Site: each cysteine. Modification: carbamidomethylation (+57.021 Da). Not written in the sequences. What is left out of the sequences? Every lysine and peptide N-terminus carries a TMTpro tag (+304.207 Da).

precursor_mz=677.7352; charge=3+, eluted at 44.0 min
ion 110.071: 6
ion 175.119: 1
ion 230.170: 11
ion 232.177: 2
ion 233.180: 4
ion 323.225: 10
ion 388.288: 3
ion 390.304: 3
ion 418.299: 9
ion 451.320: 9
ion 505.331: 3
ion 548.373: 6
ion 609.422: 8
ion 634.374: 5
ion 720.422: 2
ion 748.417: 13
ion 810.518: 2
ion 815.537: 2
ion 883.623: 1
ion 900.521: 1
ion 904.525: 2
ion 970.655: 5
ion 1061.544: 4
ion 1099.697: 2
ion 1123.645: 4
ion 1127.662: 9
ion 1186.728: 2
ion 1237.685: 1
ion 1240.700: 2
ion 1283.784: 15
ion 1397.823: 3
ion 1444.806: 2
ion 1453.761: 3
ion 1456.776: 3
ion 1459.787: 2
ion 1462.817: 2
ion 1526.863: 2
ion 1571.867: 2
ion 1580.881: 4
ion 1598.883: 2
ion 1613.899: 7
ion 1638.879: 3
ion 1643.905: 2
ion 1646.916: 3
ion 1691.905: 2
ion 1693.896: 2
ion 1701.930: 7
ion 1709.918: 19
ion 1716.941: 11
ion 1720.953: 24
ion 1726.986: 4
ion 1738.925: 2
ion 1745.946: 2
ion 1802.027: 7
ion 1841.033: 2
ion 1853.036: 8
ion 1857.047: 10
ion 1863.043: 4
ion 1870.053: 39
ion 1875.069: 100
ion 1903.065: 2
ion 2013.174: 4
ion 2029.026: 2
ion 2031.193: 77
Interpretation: LSENPSESKK - almost certain
Elemental formula: C70[13C]21H154N16[15N]6O28 | Monoisotopic mass: 2030.1830 Da | Mass error: +0.4 ppm | Bonds covered: 9 of 9 | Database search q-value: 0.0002 | Neutral mass: 2030.184 Da | Order not fixed by the main ion series: none
Fragment annotation:
  451.320 y1
  883.623 y2
  970.655 y3
  1099.697 y4
  1186.728 y5
  1283.784 y6
  1397.823 y7
  1526.863 y8
  1613.899 y9
  418.299 b1
  505.331 b2
  634.374 b3
  748.417 b4
  1061.544 b7
  1580.881 b9
  390.304 a1
  720.422 a4
  2031.193 precursor

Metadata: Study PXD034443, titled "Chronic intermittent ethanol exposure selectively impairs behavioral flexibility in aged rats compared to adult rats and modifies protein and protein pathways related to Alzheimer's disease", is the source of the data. Source species: Rattus norvegicus. Sample details: material: hippocampus; time: young adult (8 weeks old at start); tmt mix: ethanol gavage and water gavage rats; fraction: 6. The proteins had been digested by trypsin. Run on Q Exactive HF.